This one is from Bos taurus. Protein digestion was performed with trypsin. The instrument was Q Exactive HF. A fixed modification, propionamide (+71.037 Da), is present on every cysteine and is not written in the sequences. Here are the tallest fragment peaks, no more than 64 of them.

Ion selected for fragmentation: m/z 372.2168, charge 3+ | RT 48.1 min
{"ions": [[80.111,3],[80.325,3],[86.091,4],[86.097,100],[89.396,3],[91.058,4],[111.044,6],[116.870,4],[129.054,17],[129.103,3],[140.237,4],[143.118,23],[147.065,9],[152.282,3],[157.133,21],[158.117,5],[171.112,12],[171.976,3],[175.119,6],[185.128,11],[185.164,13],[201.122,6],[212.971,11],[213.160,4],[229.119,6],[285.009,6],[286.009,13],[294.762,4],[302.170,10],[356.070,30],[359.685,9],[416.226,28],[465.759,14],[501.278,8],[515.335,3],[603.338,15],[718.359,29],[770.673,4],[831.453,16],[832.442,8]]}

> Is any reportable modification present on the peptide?
Nope.

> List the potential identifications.
LAVLDWNKR 0.99

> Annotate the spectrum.
86.097 → immonium L/I
143.118 → int. AV-CO
157.133 → a2
171.112 → int. AV
175.119 → y1
185.128 → b2
185.164 → int. VL-CO
201.122 → int. LD-CO
213.160 → int. VL
229.119 → int. LD
302.170 → y4++
359.685 → y5++
416.226 → y6++
465.759 → y7++
501.278 → y8++
603.338 → y4
718.359 → y5
831.453 → y6

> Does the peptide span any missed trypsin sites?
Yes, 1; the enzyme did not cut after K8.

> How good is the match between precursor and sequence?
Calculation gives m/z 372.2171, hence an error of -0.8 ppm.

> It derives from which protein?
Thialysine N-epsilon-acetyltransferase (SAT2, Q7PCJ8), residues 127 to 135.

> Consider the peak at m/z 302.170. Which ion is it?
The ion y4++ accounts for m/z 302.170: the last 4 residues (WNKR), charge 2+.